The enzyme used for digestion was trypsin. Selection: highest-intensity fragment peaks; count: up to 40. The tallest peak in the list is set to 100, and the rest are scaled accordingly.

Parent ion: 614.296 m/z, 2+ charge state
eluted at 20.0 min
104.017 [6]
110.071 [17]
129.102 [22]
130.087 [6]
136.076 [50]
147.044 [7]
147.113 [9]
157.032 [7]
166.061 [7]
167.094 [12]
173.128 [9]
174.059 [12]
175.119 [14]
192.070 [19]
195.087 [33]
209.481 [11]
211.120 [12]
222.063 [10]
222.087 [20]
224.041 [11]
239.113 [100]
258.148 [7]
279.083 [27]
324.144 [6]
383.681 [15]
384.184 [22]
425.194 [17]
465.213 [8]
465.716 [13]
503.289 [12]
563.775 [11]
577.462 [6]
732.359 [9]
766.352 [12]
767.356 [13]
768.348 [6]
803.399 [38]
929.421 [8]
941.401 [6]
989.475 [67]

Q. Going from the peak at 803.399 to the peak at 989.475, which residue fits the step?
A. It works out to 186.076, which fits tryptophan (W) (residue mass 186.079).

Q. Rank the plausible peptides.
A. THWANDTVQR
Confidence: near certain
Runners-up: none

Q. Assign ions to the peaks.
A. imm. H 110.071, y1 175.119, a2 211.120, b2 239.113, int HW 324.144, b3 425.194, y4 503.289, y9^2+ 563.775, y6 732.359, y7 803.399, y8 989.475

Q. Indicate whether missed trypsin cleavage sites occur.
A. Zero.

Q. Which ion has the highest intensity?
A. At m/z 239.113 the ion is b2, which denotes the first 2 residues (TH), charge 1+.